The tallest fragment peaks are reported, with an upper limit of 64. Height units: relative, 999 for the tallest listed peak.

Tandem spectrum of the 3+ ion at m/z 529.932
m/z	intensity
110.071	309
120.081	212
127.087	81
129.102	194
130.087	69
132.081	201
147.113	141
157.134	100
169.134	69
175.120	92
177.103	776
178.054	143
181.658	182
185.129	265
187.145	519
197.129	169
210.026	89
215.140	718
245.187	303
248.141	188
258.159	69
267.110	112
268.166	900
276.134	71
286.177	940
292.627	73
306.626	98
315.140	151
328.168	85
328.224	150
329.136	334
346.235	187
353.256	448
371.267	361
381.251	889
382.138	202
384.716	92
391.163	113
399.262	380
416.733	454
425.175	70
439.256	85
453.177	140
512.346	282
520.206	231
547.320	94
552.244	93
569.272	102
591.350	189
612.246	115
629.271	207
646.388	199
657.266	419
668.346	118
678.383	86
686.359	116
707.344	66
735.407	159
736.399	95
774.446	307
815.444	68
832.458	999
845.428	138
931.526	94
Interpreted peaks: y(1) +K at 147.11; y(5) at 591.35; y(6) +S at 678.38; y(7) +G at 735.41; y(8) +P at 832.46; y(8)++ at 416.73; y(9) +V at 931.53; b(2) +(cam)-FA at 276.13; b(3) +D at 391.16; b(4) +E at 520.21; b(5) +H at 657.27; b(5)++ at 329.14; y(1)-H2O at 129.10; y(1)-NH3 at 130.09; a(1) at 177.10; a(2) at 248.14; a(5) at 629.27; internal DEH at 382.14; internal ADEH at 453.18; H immonium at 110.07; F immonium at 120.08
Interpretation: (cam)-FADEHVPGSPFTVK, moderate

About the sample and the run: The sample material stems from Mus musculus. Experimental condition: material: keratinocytes; genotype: Cre-inducible TurboID-MAP3K1 transgenic. The digest was prepared with trypsin. Acquisition details: instrument Orbitrap Eclipse, fragmentation HCD.